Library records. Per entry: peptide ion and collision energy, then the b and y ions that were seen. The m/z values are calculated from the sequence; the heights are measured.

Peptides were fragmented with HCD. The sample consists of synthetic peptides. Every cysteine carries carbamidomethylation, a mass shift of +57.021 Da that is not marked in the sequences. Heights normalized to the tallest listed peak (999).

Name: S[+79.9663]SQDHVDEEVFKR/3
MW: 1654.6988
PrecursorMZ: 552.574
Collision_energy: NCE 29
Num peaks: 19
175.119 240 y1
225.645 110 y3^2
275.179 240 y4^2
303.214 190 y2
339.700 230 y5^2
404.222 290 y6^2
450.282 999 y3
461.735 150 y7^2
511.269 140 y8^2
549.351 529 y4
579.799 260 y9^2
637.312 519 y10^2
678.393 170 y5
701.341 160 y11^2
744.857 120 y12^2
807.436 80 y6
922.463 160 y7
1021.531 50 y8
1107.363 40 b9

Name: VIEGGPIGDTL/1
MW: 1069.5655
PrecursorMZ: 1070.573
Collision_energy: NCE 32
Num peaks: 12
213.160 170 b2
233.150 60 y2
456.245 230 b5
518.282 60 y5
553.298 340 b6
615.335 999 y6
666.382 130 b7
672.356 310 y7
723.404 80 b8
729.378 100 y8
838.430 140 b9
858.420 100 y9

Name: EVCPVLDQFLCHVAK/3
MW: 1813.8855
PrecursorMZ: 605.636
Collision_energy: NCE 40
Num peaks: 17
147.113 579 y1
218.150 549 y2
229.118 490 b2
317.218 410 y3
389.149 100 b3
454.277 739 y4
559.277 110 y9^2
585.270 220 b5
614.308 999 y5
615.819 180 y10^2
713.879 70 y12^2
727.392 799 y6
874.460 569 y7
1002.519 280 y8
1117.546 529 y9
1230.630 639 y10
1329.698 100 y11

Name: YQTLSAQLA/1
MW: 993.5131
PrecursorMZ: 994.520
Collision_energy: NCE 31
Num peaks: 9
203.139 40 y2
292.129 999 b2
331.198 80 y3
393.177 679 b3
506.261 100 b4
593.293 90 b5
664.330 200 b6
792.389 100 b7
905.473 60 b8

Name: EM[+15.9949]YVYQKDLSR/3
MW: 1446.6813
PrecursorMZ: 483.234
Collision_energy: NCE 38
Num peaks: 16
175.119 282 y1
262.151 239 y2
277.085 119 b2
309.682 87 y5^2
373.711 65 y6^2
375.235 825 y3
440.149 54 b3
455.243 413 y7^2
490.262 999 y4
504.777 130 y8^2
539.217 11 b4
586.309 87 y9^2
618.357 934 y5
746.416 489 y6
909.479 652 y7
1008.547 87 y8

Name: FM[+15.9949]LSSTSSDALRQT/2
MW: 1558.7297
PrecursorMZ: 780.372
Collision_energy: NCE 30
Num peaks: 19
120.066 110 y1
248.124 30 y2
295.111 999 b2
404.225 180 y3
408.195 280 b3
495.227 100 b4
517.309 80 y4
582.259 20 b5
588.346 210 y5
656.814 30 b12^2
703.373 90 y6
706.838 40 y13^2
790.405 200 y7
877.437 340 y8
978.485 310 y9
1065.517 430 y10
1152.549 649 y11
1265.633 839 y12
1312.620 40 b12

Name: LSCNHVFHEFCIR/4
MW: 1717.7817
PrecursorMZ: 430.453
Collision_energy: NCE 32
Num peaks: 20
175.119 311 y1
201.123 156 b2
288.203 143 y2
298.155 26 y4^2
415.538 26 y9^3
431.205 753 y6^2
448.234 415 y3
453.552 26 y10^3
504.740 169 y7^2
506.896 246 y11^3
535.906 519 y12^3
554.274 156 y8^2
595.302 986 y4
622.803 272 y9^2
679.825 324 y10^2
724.345 999 y5
759.840 65 y11^2
861.404 272 y6
1008.472 363 y7
1107.540 117 y8

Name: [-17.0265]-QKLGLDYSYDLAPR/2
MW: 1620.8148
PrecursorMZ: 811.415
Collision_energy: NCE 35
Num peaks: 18
175.119 849 y1
240.134 799 b2
272.172 430 y2
343.209 260 y3
353.218 529 b3
410.240 420 b4
456.293 829 y4
523.324 130 b5
571.320 150 y5
638.351 120 b6
724.359 80 b13^2
734.383 190 y6
821.415 639 y7
984.479 849 y8
1099.505 999 y9
1212.589 240 y10
1269.611 579 y11
1382.695 180 y12

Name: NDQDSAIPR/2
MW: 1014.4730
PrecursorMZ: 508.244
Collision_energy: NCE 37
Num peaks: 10
175.119 200 y1
230.077 240 b2
272.172 999 y2
358.136 60 b3
385.256 260 y3
456.293 280 y4
543.325 809 y5
658.352 679 y6
786.410 360 y7
901.437 80 y8

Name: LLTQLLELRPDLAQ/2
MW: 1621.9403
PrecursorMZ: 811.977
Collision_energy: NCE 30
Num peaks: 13
147.076 180 y1
218.114 120 y2
227.175 320 b2
456.282 130 b4
543.277 150 y5
569.366 130 b5
699.378 250 y6
812.462 490 y7
941.505 490 y8
1054.589 999 y9
1080.678 130 b9
1167.673 420 y10
1396.779 170 y12

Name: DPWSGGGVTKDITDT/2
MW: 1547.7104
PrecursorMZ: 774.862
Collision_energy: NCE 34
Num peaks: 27
120.066 160 y1
213.087 999 b2
235.092 220 y2
336.140 100 y3
399.166 599 b3
486.198 220 b4
493.241 70 b10^2
543.220 40 b5
550.754 100 b11^2
600.241 50 b6
657.263 90 b7
657.820 20 b13^2
692.346 160 y6
717.349 20 y14^2
756.331 90 b8
793.394 150 y7
857.379 40 b9
892.462 20 y8
949.484 40 y9
985.474 70 b10
1006.505 50 y10
1063.527 160 y11
1100.501 140 b11
1150.559 230 y12
1213.585 50 b12
1314.632 20 b13
1336.638 50 y13

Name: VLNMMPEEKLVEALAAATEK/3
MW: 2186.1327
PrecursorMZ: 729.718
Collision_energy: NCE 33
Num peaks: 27
147.113 90 y1
213.160 310 b2
276.155 60 y2
327.203 460 b3
377.203 170 y3
448.240 150 y4
458.243 110 b4
519.277 200 y5
589.284 70 b5
590.314 350 y6
622.366 30 y12^2
686.888 80 y13^2
703.398 190 y7
774.436 260 y8
799.935 999 y15^2
865.456 290 y16^2
903.478 450 y9
930.976 110 y17^2
987.997 320 y18^2
1002.547 300 y10
1044.539 60 y19^2
1072.517 50 b9
1115.631 210 y11
1185.601 70 b10
1243.726 70 y12
1372.768 20 y13
1598.864 80 y15